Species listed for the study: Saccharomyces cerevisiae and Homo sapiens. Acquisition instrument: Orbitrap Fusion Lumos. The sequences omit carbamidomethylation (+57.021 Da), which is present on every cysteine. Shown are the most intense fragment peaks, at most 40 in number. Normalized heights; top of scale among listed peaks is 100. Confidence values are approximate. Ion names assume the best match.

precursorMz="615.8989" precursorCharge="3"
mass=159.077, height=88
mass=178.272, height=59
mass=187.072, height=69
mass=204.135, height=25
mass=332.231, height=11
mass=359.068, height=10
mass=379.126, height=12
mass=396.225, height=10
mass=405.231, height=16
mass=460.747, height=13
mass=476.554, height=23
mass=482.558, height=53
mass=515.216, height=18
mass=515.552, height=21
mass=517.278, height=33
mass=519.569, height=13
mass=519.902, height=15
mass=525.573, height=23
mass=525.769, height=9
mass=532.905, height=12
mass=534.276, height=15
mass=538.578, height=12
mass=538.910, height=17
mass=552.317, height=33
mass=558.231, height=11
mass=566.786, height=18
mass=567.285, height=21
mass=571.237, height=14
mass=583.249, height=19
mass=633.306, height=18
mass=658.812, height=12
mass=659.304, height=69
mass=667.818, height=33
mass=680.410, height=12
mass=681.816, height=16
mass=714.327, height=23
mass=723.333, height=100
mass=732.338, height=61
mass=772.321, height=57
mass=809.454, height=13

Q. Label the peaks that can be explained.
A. y2 +GK at 204.135 | y3 +K at 332.231 | y5 +GY at 552.317 | y6 +K at 680.410 | y7 +E at 809.454 | y7^2+ at 405.231 | y9^2+ +EE at 534.276 | b2 +GE at 187.072 | y7-18^2+ at 396.225 | y8-18^2+ at 460.747 | y11-98^2+ at 633.306 | a2 at 159.077

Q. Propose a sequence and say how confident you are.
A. GEES[Phospho]S[Phospho]EEEEKGYKGK (99%)

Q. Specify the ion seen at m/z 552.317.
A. Ion: y5. m/z: 552.317. Corresponds to the last 5 residues (GYKGK), charge 1+.